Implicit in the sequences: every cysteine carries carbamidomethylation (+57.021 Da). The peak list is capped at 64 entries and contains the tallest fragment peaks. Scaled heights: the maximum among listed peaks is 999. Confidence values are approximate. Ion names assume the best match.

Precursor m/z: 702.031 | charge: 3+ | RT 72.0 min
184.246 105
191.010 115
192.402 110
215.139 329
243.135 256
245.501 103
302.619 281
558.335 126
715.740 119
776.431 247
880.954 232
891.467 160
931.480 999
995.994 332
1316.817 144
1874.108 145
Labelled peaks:
ion	m/z
a(2)	215.139
b(2)	243.135
y(5)	558.335
y(7)	776.431
y(16)^2+	880.954
y(8)	891.467
y(17)^2+	931.480
y(18)^2+	995.994
Putative peptide: IETGSNIRQDVDAFLAQAR
Conf.: 0.90
PTMs: none
Calculated mass: 2103.0709 Da
Matched intensity: 71%
Protein match: Bactericidal permeability-increasing protein (ASPBRDRAFT_136066, A0A1L9U708)
Residues: 381-399
Taxon: Aspergillus brasiliensis
Precursor neutral mass: 2103.071 Da
Order not fixed by the main ion series: G4-V11, A13-F14, L15-R19

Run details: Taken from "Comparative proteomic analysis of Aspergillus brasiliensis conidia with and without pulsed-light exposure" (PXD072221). Species: Aspergillus brasiliensis CBS 101740. Recorded for this sample: strain: CBS 101740; material: conidia; treatment: pulsed light; dose: 1.24 J/cm2. The proteins were cleaved with trypsin. These spectra were measured on Q Exactive HF.